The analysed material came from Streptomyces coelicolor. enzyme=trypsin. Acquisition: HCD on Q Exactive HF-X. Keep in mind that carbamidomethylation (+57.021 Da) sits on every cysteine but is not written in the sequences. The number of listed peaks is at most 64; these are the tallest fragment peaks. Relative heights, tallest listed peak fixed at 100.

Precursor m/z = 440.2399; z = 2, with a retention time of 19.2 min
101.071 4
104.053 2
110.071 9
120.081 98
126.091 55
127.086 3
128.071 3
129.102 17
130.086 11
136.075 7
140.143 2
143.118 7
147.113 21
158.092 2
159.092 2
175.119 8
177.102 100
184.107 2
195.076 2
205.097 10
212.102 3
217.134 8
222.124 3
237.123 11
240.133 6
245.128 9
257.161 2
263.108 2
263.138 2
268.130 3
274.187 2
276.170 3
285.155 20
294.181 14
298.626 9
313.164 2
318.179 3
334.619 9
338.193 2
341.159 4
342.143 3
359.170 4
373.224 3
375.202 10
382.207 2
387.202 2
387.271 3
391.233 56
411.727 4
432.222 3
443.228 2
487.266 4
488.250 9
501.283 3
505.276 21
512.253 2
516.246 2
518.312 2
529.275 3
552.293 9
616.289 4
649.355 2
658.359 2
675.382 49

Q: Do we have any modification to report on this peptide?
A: Affirmative: acetylation on K3.

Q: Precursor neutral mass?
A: The m/z less the proton mass (1.00728), all multiplied by 2, is 878.465 Da.

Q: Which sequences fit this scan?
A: GFK(ac)NPFK (99%)

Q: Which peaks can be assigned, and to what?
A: 177.102 [a2], 120.081 [imm(F)], 391.233 [y3], 126.091 [imm(K(ac)-NH3)], 675.382 [y5], 505.276 [y4], 147.113 [y1], 285.155 [internal K(ac)N], 129.102 [y1-H2O], 294.181 [y2], 130.086 [y1-NH3], 375.202 [b3], 205.097 [b2], 488.250 [y4-NH3], 245.128 [b4²⁺], 143.118 [imm(K(ac))], 359.170 [internal NPF], 487.266 [y4-H2O], 411.727 [y6²⁺], 432.222 [internal FK(ac)N], 529.275 [internal FK(ac)NP], 212.102 [internal NP], 373.224 [y3-H2O], 318.179 [internal FK(ac)], 276.170 [y2-H2O], 338.193 [y5²⁺], 382.207 [internal K(ac)NP], 257.161 [internal K(ac)N-CO], 184.107 [internal NP-CO], 658.359 [y5-NH3]

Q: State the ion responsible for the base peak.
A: The annotation at m/z 177.102 is a2, which stands for the first 2 residues (GF), charge 1+, minus CO.